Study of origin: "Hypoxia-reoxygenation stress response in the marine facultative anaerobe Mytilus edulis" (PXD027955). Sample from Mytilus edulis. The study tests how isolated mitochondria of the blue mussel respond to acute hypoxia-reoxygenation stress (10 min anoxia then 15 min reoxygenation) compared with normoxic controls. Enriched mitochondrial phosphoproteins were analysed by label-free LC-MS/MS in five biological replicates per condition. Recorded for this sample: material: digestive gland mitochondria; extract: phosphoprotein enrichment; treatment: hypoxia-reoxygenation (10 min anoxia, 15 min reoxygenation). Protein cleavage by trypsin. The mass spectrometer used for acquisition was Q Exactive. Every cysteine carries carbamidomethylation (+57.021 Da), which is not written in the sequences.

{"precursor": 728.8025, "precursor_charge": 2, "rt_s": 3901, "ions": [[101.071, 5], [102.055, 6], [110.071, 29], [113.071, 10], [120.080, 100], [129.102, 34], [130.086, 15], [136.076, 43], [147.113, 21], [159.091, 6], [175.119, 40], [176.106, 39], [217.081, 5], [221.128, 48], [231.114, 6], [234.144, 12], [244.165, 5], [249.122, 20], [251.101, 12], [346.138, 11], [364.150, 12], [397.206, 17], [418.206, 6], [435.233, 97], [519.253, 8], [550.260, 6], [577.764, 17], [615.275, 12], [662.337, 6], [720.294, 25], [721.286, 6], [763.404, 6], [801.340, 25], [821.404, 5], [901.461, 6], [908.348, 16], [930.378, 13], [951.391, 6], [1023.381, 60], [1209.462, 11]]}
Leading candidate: FTDYEGESMYSK [firm]
Precursor error: +2.8 ppm | Share of listed intensity explained: 50% | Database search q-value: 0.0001 | Stretches of unproven order: F1-T2, G6-E7, S8-M9
Fragment ions: {"y1": 147.11, "y2": 234.14, "y3": 397.21, "y5": 615.28, "y7": 801.34, "y8": 930.38, "b2": 249.12, "b3": 364.15, "y1-H2O": 129.10, "y1-NH3": 130.09, "b2-H2O": 231.11, "b3-H2O": 346.14, "a2": 221.13, "internal-TD": 217.08, "internal-YS": 251.10, "imm E": 102.06, "imm F": 120.08, "imm Y": 136.08}